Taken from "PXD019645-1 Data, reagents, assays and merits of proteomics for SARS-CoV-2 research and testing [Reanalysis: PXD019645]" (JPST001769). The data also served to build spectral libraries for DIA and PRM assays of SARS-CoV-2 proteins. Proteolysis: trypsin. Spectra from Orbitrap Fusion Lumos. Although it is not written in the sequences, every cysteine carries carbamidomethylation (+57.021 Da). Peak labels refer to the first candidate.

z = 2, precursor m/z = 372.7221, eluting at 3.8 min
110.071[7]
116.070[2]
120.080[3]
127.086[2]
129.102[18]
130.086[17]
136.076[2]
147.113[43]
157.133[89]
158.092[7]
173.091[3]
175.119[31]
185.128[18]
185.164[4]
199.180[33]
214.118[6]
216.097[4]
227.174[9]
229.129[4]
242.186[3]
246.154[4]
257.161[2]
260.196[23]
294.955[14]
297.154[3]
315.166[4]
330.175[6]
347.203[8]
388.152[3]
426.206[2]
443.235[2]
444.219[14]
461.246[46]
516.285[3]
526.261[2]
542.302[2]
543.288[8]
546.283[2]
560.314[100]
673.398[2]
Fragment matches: 175.119 = y1, 246.154 = y2, 347.203 = y3, 461.246 = y4, 560.314 = y5, 673.398 = y6, 185.128 = b2, 158.092 = y1-NH3, 229.129 = y2-NH3, 330.175 = y3-NH3, 443.235 = y4-H2O, 444.219 = y4-NH3, 542.302 = y5-H2O, 543.288 = y5-NH3, 157.133 = a2, 173.091 = TA internal, 214.118 = VN internal, 216.097 = NT internal, 297.154 = VNT-H2O internal, 315.166 = VNT internal
Sequence: AIVNTAR
Probability: 99%
Monoisotopic mass: 743.4290 Da; Precursor mass error: +0.9 ppm; Explained intensity: 65%; Backbone bonds with an ion: 6 of 6; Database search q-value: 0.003; Residues the ladder does not order: none